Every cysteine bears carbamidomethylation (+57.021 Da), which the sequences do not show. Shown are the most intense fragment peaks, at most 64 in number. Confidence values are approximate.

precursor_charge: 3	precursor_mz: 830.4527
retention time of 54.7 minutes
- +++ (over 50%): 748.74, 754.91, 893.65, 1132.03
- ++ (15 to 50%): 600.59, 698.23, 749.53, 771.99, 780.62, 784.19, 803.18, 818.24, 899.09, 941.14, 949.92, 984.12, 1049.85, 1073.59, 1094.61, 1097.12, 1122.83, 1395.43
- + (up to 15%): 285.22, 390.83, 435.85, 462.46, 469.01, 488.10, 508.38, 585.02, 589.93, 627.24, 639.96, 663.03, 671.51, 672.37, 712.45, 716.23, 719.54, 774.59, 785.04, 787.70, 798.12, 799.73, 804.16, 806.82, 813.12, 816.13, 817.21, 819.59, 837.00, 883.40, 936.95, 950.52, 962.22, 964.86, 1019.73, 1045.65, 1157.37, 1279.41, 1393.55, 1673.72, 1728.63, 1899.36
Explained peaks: 390.83 is y3, 589.93 is y5, 639.96 is y11(2+), 663.03 is b13(2+), 698.23 is b14(2+), 798.12 is y7-H2O, 803.18 is y14(2+), 816.13 is y7, 837.00 is b16(2+), 893.65 is b17(2+), 950.52 is b18(2+), 1049.85 is b20(2+), 1094.61 is y9, 1122.83 is y21-H2O(2+), 1132.03 is y21(2+), 1279.41 is y11, 1395.43 is b14, 1673.72 is b16
Rank 1: LIPASSSTQIVLNAYDLLQATDR
Probability correct: 0.90
Modified residues: none
Molecular formula: C109H181N29O37
Theoretical neutral mass: 2488.3173 Da
Error: +7.6 ppm
Protein's organism: Trichococcus patagoniensis
Measured neutral mass: 2488.336 Da
Residues the ladder does not order: P3-Q9, I10-L12, Y15-D16, Q19-A20, T21-R23

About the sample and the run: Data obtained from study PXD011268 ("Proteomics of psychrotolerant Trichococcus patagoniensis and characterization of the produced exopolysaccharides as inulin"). Sample from Trichococcus patagoniensis. Sample conditions: strain: DSM 18806T; material: cells; treatment: growth at 0 °C; extract: French press lysate, in-gel tryptic digest; fraction: gel slice c. Enzyme used for proteolysis: trypsin. Spectra were acquired by CID fragmentation; the instrument was LTQ Orbitrap. Low-resolution MS/MS; allow 0.5 m/z on fragment masses.